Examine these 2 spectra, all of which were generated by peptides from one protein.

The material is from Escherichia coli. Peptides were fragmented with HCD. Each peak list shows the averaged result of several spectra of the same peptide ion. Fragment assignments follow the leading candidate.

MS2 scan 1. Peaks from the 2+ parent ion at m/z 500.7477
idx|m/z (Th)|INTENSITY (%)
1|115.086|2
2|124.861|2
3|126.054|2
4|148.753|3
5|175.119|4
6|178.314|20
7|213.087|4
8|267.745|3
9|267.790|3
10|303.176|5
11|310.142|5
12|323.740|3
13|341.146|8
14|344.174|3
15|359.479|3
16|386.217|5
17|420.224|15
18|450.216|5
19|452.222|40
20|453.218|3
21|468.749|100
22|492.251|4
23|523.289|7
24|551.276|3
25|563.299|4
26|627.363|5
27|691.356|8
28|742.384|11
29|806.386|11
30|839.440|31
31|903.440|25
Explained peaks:
175.119 → y1 +R
303.176 → y3 +GA
450.216 → y4 +M[Oxidation]
563.299 → y5 +I
691.356 → y6 +Q
806.386 → y7 +D
903.440 → y8 +P
452.222 → y8++
310.142 → b3 +PPD
551.276 → b5 +QI
386.217 → y4-CH4SO
627.363 → y6-CH4SO
742.384 → y7-CH4SO
839.440 → y8-CH4SO
420.224 → y8-CH4SO++
523.289 → a5
468.749 → precursor-CH4SO++
341.146 → internal PDQ
Match: PPDQIM[Oxidation]GAR
P(correct): 0.99

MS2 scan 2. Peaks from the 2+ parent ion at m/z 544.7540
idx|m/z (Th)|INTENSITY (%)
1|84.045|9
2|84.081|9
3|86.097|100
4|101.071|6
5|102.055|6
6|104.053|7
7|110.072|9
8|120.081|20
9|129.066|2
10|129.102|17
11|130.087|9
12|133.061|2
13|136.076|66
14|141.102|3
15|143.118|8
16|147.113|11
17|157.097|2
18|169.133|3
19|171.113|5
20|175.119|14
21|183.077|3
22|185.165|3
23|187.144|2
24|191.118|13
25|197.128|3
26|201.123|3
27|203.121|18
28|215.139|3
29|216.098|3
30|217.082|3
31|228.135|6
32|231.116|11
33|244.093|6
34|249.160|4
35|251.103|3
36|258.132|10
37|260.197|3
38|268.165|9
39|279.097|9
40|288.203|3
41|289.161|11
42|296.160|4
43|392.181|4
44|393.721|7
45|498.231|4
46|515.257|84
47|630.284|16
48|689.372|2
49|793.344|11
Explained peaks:
175.119 → y1 +R
289.161 → y2 +N
515.257 → y4 +PE
258.132 → y4++
630.284 → y5 +D
793.344 → y6 +Y
183.077 → b2 +Q[Gln->pyro-Glu]A
296.160 → b3 +I
498.231 → y4-NH3
84.045 → a1
268.165 → a3
216.098 → internal EN-CO
244.093 → internal EN
251.103 → internal YD-CO
279.097 → internal YD
392.181 → internal IYD
86.097 → imm L/I
102.055 → imm E
136.076 → imm Y
Match: Q[Gln->pyro-Glu]AIYDPENR
P(correct): 0.99

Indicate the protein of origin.
Ribonuclease R (rnr, P21499).

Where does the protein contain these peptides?
PPDQIMGAR (179-187), QAIYDPENR (545-553).

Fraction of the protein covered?
Of 813 residues, they cover 18 (2%).